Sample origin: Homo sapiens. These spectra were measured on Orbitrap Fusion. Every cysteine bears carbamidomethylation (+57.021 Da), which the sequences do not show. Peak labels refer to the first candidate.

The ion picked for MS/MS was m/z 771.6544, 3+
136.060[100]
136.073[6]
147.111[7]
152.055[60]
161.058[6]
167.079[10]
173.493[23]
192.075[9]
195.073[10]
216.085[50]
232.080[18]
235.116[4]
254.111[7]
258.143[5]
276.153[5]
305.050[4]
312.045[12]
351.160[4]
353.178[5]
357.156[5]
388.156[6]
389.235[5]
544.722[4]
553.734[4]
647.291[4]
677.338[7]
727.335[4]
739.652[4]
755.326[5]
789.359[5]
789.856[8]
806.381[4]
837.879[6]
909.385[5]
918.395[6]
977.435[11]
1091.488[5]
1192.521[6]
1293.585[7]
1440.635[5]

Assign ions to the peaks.
m/z 147.111: y1
m/z 258.143: y2-H2O
m/z 276.153: y2
m/z 357.156: internal-PVC
m/z 388.156: b7-H3PO4²⁺
m/z 389.235: y3
m/z 647.291: y12²⁺
m/z 677.338: y6
m/z 789.359: y14²⁺
m/z 789.856: y14²⁺+i
m/z 806.381: y7
m/z 837.879: y15²⁺
m/z 909.385: y16-NH3²⁺
m/z 977.435: y9
m/z 1091.488: y10
m/z 1192.521: y11
m/z 1293.585: y12
m/z 1440.635: y13

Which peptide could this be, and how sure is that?
DS(ph)PVCPHFTTNGNENSSIEK (confidence 99%)

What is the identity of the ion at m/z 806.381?
Identity of m/z 806.381: y7 - the last 7 residues (ENSSIEK), charge 1+.

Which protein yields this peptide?
Lipopolysaccharide-responsive and beige-like anchor protein (LRBA, P50851), residues 978 to 997.

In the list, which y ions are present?
y1, y2, y3, y6, y7, y9, y10, y11, y12, y13, y14 and y15.